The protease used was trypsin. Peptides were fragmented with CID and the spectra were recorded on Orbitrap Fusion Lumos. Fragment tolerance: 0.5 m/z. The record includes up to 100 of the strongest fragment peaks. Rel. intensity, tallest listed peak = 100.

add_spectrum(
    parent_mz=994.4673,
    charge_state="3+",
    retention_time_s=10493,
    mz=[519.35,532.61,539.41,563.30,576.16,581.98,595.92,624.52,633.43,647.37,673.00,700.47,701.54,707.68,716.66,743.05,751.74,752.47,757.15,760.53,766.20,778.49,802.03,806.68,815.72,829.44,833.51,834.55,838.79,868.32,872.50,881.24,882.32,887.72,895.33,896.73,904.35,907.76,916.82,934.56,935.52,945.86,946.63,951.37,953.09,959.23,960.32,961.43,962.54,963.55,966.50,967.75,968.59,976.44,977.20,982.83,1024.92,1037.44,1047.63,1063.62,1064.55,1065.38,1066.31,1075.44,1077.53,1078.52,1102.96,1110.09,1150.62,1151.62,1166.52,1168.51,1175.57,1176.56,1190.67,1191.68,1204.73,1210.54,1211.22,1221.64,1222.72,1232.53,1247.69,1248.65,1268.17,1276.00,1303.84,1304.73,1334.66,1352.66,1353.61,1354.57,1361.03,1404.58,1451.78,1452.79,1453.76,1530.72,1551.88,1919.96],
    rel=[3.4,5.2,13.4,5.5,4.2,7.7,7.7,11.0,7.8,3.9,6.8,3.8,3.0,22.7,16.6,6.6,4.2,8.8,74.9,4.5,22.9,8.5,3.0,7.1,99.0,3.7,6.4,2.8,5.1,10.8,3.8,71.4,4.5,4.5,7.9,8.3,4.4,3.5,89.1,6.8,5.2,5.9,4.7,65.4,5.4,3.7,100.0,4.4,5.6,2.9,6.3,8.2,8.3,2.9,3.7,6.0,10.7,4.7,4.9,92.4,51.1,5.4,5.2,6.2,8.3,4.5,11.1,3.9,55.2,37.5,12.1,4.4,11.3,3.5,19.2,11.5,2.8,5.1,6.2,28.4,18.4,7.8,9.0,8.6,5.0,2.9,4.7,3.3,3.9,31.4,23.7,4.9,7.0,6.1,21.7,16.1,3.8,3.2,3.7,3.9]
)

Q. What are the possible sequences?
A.
#1 (+229.16)-SMDHFDDIGPSVVMASPGMMQSGLSR (confidence 0.99)

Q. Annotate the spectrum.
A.
ion	m/z
y5	519.35
y6	647.37
y7	778.49
y9	966.50
y10	1063.62
y11	1150.62
y12	1221.64
y13	1352.66
y14	1451.78
y17++	868.32
y18++	896.73
y19++	953.09
b3	563.30
b4	700.47
b6	962.54
b7	1077.53
b7++	539.41
b8	1190.67
b8++	595.92
b9	1247.69
b9++	624.52
b11++	716.66
b12	1530.72
b12++	766.20
b13++	815.72
b14++	881.24
b15++	916.82
b16++	960.32
b19++	1102.96
y7-H2O	760.53
y13-H2O	1334.66
b5-H2O	829.44
b6 M+1	963.55
y10 M+1	1064.55
b7 M+1	1078.52
y11 M+1	1151.62
b8 M+1	1191.68
y12 M+1	1222.72
b9 M+1	1248.65
y13 M+1	1353.61
y14 M+1	1452.79

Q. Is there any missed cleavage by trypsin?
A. It has none.

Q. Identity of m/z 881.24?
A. The ion b14++ gives the peak at m/z 881.24; it corresponds to the first 14 residues (SMDHFDDIGPSVVM), charge 2+.